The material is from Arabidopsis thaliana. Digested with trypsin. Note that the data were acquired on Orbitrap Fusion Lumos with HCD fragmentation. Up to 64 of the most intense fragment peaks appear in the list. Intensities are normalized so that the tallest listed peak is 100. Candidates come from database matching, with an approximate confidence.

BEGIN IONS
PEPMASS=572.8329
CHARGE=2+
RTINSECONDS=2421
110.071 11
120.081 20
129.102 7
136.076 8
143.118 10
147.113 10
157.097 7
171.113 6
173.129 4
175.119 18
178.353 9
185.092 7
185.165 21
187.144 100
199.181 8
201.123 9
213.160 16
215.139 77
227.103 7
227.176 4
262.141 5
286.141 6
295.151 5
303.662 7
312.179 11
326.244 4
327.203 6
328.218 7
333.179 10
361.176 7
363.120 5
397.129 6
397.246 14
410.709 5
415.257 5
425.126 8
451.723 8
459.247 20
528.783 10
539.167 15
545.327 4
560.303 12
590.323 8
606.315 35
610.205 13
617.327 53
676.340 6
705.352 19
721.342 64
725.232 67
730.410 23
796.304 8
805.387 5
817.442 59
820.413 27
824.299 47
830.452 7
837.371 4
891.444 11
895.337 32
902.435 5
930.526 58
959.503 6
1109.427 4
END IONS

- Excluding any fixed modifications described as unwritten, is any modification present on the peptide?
  No modification to report.

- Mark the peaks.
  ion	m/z
y1-H2O	129.10
y1	147.11
a2	187.14
b2	215.14
y2	262.14
y3	333.18
b4-H2O	397.25
b4	415.26
y6	560.30
y7	617.33
y8	730.41
y9	817.44
y10	930.53

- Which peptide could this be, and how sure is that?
  TLLSIGGGIADK
Probability correct: 99%
Competing matches: n/a

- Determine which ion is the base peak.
  That's a2 at m/z 187.144, in other words the first 2 residues (TL), charge 1+, minus CO.

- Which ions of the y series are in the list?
  y1, y2, y3, y6, y7, y8, y9 and y10.

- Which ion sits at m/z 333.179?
  m/z 333.179 corresponds to y3, i.e. the last 3 residues (ADK), charge 1+.

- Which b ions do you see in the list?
  b2 and b4.